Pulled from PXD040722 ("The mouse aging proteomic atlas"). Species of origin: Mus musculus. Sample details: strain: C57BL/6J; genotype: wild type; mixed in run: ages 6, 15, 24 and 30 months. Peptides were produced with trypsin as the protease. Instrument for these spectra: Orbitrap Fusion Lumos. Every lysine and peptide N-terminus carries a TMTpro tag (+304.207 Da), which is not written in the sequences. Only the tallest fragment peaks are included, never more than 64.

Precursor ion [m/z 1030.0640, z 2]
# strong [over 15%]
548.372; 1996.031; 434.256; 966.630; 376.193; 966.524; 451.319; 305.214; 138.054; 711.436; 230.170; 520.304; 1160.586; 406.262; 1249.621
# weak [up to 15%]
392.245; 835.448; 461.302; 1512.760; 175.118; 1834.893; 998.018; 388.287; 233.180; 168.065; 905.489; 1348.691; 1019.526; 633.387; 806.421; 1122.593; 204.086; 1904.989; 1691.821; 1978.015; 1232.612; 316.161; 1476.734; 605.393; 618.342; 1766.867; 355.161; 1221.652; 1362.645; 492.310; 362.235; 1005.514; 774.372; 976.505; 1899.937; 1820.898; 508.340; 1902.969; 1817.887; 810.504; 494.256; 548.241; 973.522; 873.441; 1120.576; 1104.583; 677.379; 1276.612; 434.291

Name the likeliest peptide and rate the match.
EPSSTVNTEVYPK
Assignment confidence: confident, 99%

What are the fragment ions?
305.214,intact tag
406.262,a1
434.256,b1
434.291,y1-NH3
451.319,y1
548.372,y2
618.342,b3
711.436,y3
806.421,b5
810.504,y4
905.489,b6
1019.526,b7
1120.576,b8
1249.621,b9
1348.691,b10

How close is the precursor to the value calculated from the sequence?
Referenced to the computed m/z of 1030.0638, the error is +0.2 ppm.

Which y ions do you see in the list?
y1, y2, y3 and y4.

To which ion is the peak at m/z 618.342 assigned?
mz=618.342; ion=b3; description=the first 3 residues (EPS), charge 1+

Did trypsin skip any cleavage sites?
Zero.